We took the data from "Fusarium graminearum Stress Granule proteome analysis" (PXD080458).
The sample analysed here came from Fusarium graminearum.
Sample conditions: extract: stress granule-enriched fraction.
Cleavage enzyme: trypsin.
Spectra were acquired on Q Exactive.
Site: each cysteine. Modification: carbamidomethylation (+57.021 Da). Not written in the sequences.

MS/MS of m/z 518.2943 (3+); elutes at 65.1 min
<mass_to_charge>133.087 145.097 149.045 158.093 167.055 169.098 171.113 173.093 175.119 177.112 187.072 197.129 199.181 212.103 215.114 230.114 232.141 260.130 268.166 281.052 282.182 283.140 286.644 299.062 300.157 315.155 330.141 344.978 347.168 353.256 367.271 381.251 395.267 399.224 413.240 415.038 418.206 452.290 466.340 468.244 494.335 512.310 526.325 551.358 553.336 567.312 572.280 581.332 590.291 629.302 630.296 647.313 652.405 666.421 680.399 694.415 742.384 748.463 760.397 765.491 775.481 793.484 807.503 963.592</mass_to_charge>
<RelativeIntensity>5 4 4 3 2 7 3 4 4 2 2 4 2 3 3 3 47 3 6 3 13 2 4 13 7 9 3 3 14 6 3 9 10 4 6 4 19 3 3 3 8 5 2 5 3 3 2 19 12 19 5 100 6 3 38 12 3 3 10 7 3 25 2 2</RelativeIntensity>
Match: VPAILGELIGATADGR (near certain)
Theoretical neutral mass: 1551.8621 Da
Backbone bonds with an ion: 14 of 15
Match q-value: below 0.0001
Species: Gibberella zeae
Assignments:
647.313 → y7
232.141 → y2
680.399 → b7
793.484 → b8
629.302 → y7-H2O
418.206 → y4
581.332 → int PAILGE
347.168 → y3
282.182 → int PAI
590.291 → y6
395.267 → int PAIL
760.397 → y8
381.251 → b4
315.155 → y7-H2O(2+)
494.335 → b5
765.491 → a8
169.098 → int PA
300.157 → int LGE
268.166 → b3
652.405 → a7
413.240 → int ILGE
353.256 → a4
551.358 → b6
173.093 → int AT
197.129 → b2
175.119 → y1
286.644 → y6-H2O(2+)
145.097 → int AT-CO
742.384 → y8-H2O
215.114 → y2-NH3
775.481 → b8-H2O
260.130 → y5(2+)
452.290 → int PAILG
158.093 → y1-NH3
171.113 → int LG
466.340 → a5
330.141 → y3-NH3
230.114 → int GAT
212.103 → int GAT-H2O
187.072 → int GE
963.592 → b10
572.280 → y6-H2O